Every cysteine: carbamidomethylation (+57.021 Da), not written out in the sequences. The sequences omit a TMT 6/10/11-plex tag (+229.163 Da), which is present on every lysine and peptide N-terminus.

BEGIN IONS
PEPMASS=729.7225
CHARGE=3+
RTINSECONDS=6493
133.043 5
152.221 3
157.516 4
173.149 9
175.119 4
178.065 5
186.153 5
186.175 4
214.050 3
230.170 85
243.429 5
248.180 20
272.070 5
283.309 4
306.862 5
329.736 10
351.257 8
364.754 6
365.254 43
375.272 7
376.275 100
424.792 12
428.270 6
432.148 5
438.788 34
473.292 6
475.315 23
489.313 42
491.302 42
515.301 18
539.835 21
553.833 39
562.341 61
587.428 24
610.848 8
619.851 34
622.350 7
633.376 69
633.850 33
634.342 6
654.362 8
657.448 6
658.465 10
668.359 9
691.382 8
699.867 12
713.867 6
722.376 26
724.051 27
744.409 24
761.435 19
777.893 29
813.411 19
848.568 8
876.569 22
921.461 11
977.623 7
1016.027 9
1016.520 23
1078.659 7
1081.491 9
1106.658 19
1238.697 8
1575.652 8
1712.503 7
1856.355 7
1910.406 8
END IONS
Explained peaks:
imm(C(cam)) 133.043
cleaved tag 230.170
b_2²⁺ 329.736
b_3²⁺ 365.254
y_1 376.275
b_4²⁺ 438.788
y_2-H2O 473.292
b_5²⁺ 489.313
y_2 491.302
b_6²⁺ 553.833
y_3 562.341
b_1 587.428
y_4 633.376
b_7²⁺ 633.850
b_2 658.465
b_8²⁺ 713.867
parent-NH3³⁺ 724.051
y_5-NH3 744.409
y_5 761.435
b_9²⁺ 777.893
b_10²⁺ 813.411
b_4 876.569
y_6 921.461
b_5 977.623
a_6 1078.659
y_7 1081.491
b_6 1106.658
What it could be:
1) KAAFTECCQAADK - firm
Mods: only the fixed ones
Formula: C85[13C]12H158N21[15N]3O28S2
Theoretical neutral mass: 2186.1432 Da
Intensity explained: 68%
Cleavages seen: 12 of 12
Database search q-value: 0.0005
Protein: Albumin (ALB, P02768)
Position in protein: 186-198
Species: Homo sapiens

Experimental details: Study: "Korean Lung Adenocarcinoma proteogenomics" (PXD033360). The sample was taken from Homo sapiens. Conditions of this sample: material: lung tissue; clinical group: never-smoker lung adenocarcinoma without EGFR or ALK alteration; extract: tryptic peptides, high-pH reversed-phase fraction, global proteome; fraction: 8. Digest: trypsin. Acquisition details: instrument Q Exactive, fragmentation HCD.